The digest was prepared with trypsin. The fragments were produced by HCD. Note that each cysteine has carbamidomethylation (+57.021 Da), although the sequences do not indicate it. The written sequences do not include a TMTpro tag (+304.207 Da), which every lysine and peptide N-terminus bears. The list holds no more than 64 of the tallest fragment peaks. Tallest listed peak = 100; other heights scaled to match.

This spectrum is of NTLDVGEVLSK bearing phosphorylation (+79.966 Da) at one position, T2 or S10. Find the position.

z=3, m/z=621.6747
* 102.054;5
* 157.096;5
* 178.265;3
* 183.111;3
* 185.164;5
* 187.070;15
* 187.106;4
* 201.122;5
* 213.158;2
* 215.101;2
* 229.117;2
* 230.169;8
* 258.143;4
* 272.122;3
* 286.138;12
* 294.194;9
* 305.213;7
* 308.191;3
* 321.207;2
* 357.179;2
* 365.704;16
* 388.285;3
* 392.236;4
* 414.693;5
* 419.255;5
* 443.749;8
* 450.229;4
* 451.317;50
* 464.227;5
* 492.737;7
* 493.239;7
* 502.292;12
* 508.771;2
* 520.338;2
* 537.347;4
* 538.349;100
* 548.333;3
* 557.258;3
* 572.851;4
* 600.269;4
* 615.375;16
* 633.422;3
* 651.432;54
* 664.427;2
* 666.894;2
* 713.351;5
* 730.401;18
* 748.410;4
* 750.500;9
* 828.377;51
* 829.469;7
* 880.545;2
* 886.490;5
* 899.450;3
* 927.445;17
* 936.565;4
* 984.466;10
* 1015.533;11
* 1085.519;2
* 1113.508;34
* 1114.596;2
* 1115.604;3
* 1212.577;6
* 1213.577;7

T2 accounts for y2 at 538.349, y3 at 651.432 and b4 at 828.377, which S10 cannot do. Site = T2; peptide = NT[Phospho]LDVGEVLSK.

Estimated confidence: 99%
Fragment matches:
* 451.317 = y1 +K
* 538.349 = y2 +S
* 651.432 = y3 +L
* 750.500 = y4 +V
* 936.565 = y6 +GE
* 419.255 = b1 +N
* 600.269 = b2 +T[Phospho]
* 713.351 = b3 +L
* 828.377 = b4 +D
* 927.445 = b5 +V
* 984.466 = b6 +G
* 1113.508 = b7 +E
* 1212.577 = b8 +V
* 520.338 = y2-H2O
* 633.422 = y3-H2O
* 502.292 = b2-H3PO4
* 615.375 = b3-H3PO4
* 730.401 = b4-H3PO4
* 829.469 = b5-H3PO4
* 886.490 = b6-H3PO4
* 1015.533 = b7-H3PO4
* 1114.596 = b8-H3PO4
* 899.450 = a5
* 1085.519 = a7
* 157.096 = int VG
* 183.111 = int LS-H2O
* 185.164 = int VL-CO
* 187.070 = int GE
* 187.106 = int DV-CO
* 201.122 = int LS
* 213.158 = int VL
* 215.101 = int DV
* 229.117 = int LD
* 272.122 = int DVG
* 286.138 = int VGE
* 102.054 = immonium E
* 305.213 = whole tag
* 1213.577 = b8 13C